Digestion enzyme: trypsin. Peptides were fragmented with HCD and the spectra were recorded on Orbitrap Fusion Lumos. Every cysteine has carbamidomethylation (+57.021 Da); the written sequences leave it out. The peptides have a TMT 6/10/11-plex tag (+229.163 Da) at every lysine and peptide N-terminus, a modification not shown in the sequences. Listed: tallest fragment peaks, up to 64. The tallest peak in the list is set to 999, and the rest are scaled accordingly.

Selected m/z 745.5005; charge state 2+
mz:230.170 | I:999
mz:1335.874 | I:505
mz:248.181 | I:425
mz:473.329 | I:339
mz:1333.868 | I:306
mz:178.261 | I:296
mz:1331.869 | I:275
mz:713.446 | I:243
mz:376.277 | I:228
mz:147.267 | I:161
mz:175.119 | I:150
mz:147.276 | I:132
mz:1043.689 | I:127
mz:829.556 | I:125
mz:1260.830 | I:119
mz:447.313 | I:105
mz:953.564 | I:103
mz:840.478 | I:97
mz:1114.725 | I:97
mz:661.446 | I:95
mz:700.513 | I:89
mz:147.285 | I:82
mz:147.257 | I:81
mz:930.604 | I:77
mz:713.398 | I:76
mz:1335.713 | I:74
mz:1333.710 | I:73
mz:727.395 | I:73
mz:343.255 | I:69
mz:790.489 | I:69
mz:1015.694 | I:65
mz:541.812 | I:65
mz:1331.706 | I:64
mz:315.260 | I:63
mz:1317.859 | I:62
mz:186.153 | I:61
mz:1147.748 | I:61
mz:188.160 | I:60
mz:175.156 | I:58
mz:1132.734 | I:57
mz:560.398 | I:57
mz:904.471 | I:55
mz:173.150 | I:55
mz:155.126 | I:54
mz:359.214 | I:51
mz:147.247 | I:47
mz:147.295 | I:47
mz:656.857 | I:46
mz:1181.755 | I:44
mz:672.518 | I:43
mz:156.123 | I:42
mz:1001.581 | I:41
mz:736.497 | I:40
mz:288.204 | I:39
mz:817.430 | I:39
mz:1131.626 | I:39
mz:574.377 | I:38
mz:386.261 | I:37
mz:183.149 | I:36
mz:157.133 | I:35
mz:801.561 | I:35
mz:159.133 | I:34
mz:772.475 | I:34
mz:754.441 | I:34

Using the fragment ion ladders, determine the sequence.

The precursor is at m/z 745.5005, its charge is 2+, and its neutral mass is 1488.986 Da.

Start at 19.018 (water plus a proton) and follow the y series from the C-terminus:
y1 376.277: +357.259 = K(+229.16)
y2 447.313: +71.036 = A
y3 560.398: +113.085 = L/I
y4 661.446: +101.048 = T
y5 790.489: +129.043 = E
y6 1147.748: +357.259 = K(+229.16)
Subtract the last y ion from the whole peptide (MH+): 342.25 = L/I with the terminal +229.16

b series, read from the N-terminus, starting from a proton (1.007):
b1 343.255: +342.248 = L/I with the terminal +229.16
b2 700.513: +357.258 = K(+229.16)
b3 829.556: +129.043 = E
b4 930.604: +101.048 = T
b5 1043.689: +113.085 = L/I
b6 1114.725: +71.036 = A
Remainder from the last b ion to MH+ minus water: 357.26 = K(+229.16)

The assignment is LKETLAK, and calculation gives its mass as 1488.985 Da. The steps do not tell L from I, so the letters chosen there are not shown by the ladders.

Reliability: 99%
Interpreted peaks:
intact tag: 230.170
a1: 315.260
b1: 343.255
y1: 376.277
y2: 447.313
y3: 560.398
y6^2: 574.377
y4: 661.446
a2: 672.518
b2: 700.513
precursor-H2O^2: 736.497
y5-H2O: 772.475
y5: 790.489
a3: 801.561
b3: 829.556
b4: 930.604
a5: 1015.694
b5: 1043.689
b6: 1114.725
y6: 1147.748